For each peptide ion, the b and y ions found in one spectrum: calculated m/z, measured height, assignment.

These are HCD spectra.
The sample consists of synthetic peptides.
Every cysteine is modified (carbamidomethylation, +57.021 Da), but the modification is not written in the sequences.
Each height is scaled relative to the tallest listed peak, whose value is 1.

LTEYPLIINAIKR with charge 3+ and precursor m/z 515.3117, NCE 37
175.119|0.24 <y1>
215.139|0.18 <b2>
301.193|0.01 <y5++>
303.214|0.07 <y2>
344.182|0.04 <b3>
357.735|0.06 <y6++>
414.277|0.12 <y7++>
416.298|0.08 <y3>
470.819|0.10 <y8++>
487.335|0.15 <y4>
507.245|0.02 <b4>
519.345|0.71 <y9++>
600.877|0.15 <y10++>
601.378|0.73 <y5>
604.298|0.03 <b5>
714.462|1.00 <y6>
717.382|0.03 <b6>
827.546|0.84 <y7>
940.630|0.36 <y8>
1037.683|0.62 <y9>
1200.746|0.05 <y10>

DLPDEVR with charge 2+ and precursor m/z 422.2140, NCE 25
175.119|0.01 <y1>
229.118|0.09 <b2>
274.187|0.03 <y2>
308.158|1.00 <y5++>
364.701|0.01 <y6++>
403.230|0.04 <y3>
441.198|0.01 <b4>
518.257|0.09 <y4>
615.310|0.60 <y5>

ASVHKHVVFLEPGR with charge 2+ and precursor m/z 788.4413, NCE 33
175.119|0.12 <y1>
329.193|0.48 <y3>
395.204|0.24 <b4>
523.299|0.19 <b5>
659.873|0.19 <y11++>
718.388|0.09 <y6>
759.426|0.13 <b7>
817.457|0.33 <y7>
858.494|0.12 <b8>
916.525|0.44 <y8>
1053.584|1.00 <y9>
1181.679|0.27 <y10>

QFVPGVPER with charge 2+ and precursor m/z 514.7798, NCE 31
175.119|0.10 <y1>
276.134|0.19 <b2>
327.682|0.27 <y6++>
375.203|0.15 <b3>
377.216|0.01 <y7++>
401.214|0.13 <y3>
472.255|0.01 <b4>
500.283|0.02 <y4>
557.304|0.08 <y5>
654.357|1.00 <y6>
753.425|0.16 <y7>
900.494|0.02 <y8>

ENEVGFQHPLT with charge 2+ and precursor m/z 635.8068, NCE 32
120.066|0.03 <y1>
233.150|0.02 <y2>
244.093|0.36 <b2>
330.202|0.20 <y3>
371.698|0.01 <y6++>
373.135|0.39 <b3>
449.743|0.02 <y8++>
467.261|0.21 <y4>
471.209|0.07 <b8++>
472.204|0.02 <b4>
529.225|0.01 <b5>
595.320|0.09 <y5>
742.388|0.13 <y6>
799.410|1.00 <y7>
898.478|0.35 <y8>
941.411|0.01 <b8>
1027.521|0.12 <y9>
1141.564|0.01 <y10>

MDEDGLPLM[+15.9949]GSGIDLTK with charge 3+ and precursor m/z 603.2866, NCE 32
147.113|0.50 <y1>
247.075|0.55 <b2>
248.160|0.38 <y2>
361.245|0.27 <y3>
367.208|0.10 <y7++>
376.117|0.16 <b3>
476.271|0.29 <y4>
491.144|0.15 <b4>
548.166|0.27 <b5>
574.305|0.41 <y11++>
646.377|0.43 <y6>
661.250|0.94 <b6>
733.409|0.36 <y7>
758.303|0.35 <b7>
790.430|1.00 <y8>
871.387|0.25 <b8>
937.466|0.51 <y9>
1147.603|0.19 <y11>

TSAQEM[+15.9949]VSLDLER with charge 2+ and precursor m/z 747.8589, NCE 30
175.119|0.15 <y1>
189.087|0.17 <b2>
260.124|0.02 <b3>
304.162|0.09 <y2>
388.183|0.10 <b4>
417.246|0.21 <y3>
517.225|0.06 <b5>
532.273|0.28 <y4>
554.271|0.03 <y9++>
618.300|0.02 <y10++>
645.357|0.24 <y5>
664.261|0.05 <b6>
732.389|1.00 <y6>
763.329|0.03 <b7>
831.457|0.49 <y7>
978.492|0.39 <y8>
1107.535|0.45 <y9>
1235.594|0.11 <y10>
1306.631|0.07 <y11>

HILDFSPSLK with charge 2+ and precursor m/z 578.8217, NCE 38
147.113|0.71 <y1>
251.150|0.74 <b2>
260.197|0.28 <y2>
347.229|0.18 <y3>
364.234|0.06 <b3>
444.282|1.00 <y4>
479.261|0.20 <b4>
531.314|0.22 <y5>
626.330|0.18 <b5>
678.382|0.26 <y6>
713.362|0.29 <b6>
793.409|0.09 <y7>
897.446|0.05 <b8>
906.493|0.57 <y8>
1019.577|0.16 <y9>

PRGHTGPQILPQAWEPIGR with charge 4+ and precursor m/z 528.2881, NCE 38
175.119|0.15 <y1>
221.642|0.12 <y4++>
232.140|0.12 <y2>
254.161|0.01 <b2>
277.812|0.01 <b8+++>
303.659|0.02 <b6++>
345.224|0.10 <y3>
352.185|0.02 <b7++>
379.203|0.01 <y6++>
416.215|0.67 <b8++>
442.277|1.00 <y4>
448.242|0.05 <b4>
472.757|0.64 <b9++>
513.944|0.01 <b14+++>
529.299|0.39 <b10++>
549.289|0.02 <b5>
571.320|0.24 <y5>
577.825|0.03 <b11++>
606.311|0.06 <b6>
641.854|0.09 <b12++>
677.373|0.06 <b13++>
757.399|0.14 <y6>
828.436|0.09 <y7>
831.422|0.06 <b8>
944.506|0.05 <b9>
1053.548|0.01 <y9>
1057.590|0.16 <b10>

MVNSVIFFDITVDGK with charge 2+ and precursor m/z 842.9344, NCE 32
147.113|0.24 <y1>
204.134|0.06 <y2>
231.116|0.40 <b2>
345.159|0.13 <b3>
418.230|0.11 <y4>
519.277|0.30 <y5>
531.260|0.10 <b5>
632.361|0.24 <y6>
747.388|0.21 <y7>
894.457|0.25 <y8>
1041.525|0.79 <y9>
1154.609|1.00 <y10>
1253.678|0.21 <y11>
1340.710|0.11 <y12>

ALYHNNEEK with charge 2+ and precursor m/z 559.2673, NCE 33
147.113|1.00 <y1>
185.128|0.50 <b2>
276.155|0.36 <y2>
385.675|0.61 <y6++>
467.207|0.68 <y7++>
523.749|0.45 <y8++>
633.284|0.71 <y5>
770.343|0.63 <y6>
933.406|0.85 <y7>

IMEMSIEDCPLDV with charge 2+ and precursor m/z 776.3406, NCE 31
118.086|0.21 <y1>
233.113|0.74 <y2>
245.132|0.41 <b2>
346.197|0.07 <y3>
374.174|0.74 <b3>
443.250|1.00 <y4>
505.215|0.21 <b4>
592.247|0.25 <b5>
603.281|0.22 <y5>
705.331|0.21 <b6>
834.374|0.14 <b7>
949.401|0.23 <b8>
1109.431|0.18 <b9>

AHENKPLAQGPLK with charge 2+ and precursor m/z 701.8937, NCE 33
147.113|0.08 <y1>
209.103|1.00 <b2>
260.197|0.01 <y2>
338.146|0.48 <b3>
357.250|0.11 <y3>
414.271|0.24 <y4>
452.189|0.15 <b4>
476.303|0.01 <y9++>
523.773|0.02 <b10++>
542.330|0.10 <y5>
572.299|0.04 <b11++>
580.284|0.13 <b5>
597.846|0.05 <y11++>
613.367|0.14 <y6>
628.841|0.04 <b12++>
666.375|0.32 <y12++>
726.451|0.03 <y7>
790.421|0.04 <b7>
823.504|0.89 <y8>
861.458|0.05 <b8>
951.599|0.14 <y9>
989.516|0.07 <b9>
1046.538|0.06 <b10>
1065.641|0.30 <y10>
1194.684|0.39 <y11>

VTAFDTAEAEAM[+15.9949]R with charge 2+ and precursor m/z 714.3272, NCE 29
175.119|0.14 <y1>
201.123|0.79 <b2>
272.160|0.31 <b3>
322.154|0.12 <y2>
361.661|0.01 <y6++>
393.191|0.35 <y3>
397.179|0.01 <y7++>
419.229|0.12 <b4>
447.703|0.04 <y8++>
505.216|0.02 <y9++>
522.234|0.38 <y4>
534.256|0.17 <b5>
578.751|0.10 <y10++>
593.271|0.68 <y5>
614.269|0.05 <y11++>
635.304|0.08 <b6>
664.793|0.04 <y12++>
706.341|0.06 <b7>
722.314|0.83 <y6>
793.351|0.77 <y7>
835.383|0.03 <b8>
894.399|0.71 <y8>
906.420|0.01 <b9>
1009.425|1.00 <y9>
1035.463|0.01 <b10>
1156.494|0.55 <y10>
1227.531|0.46 <y11>
1328.579|0.07 <y12>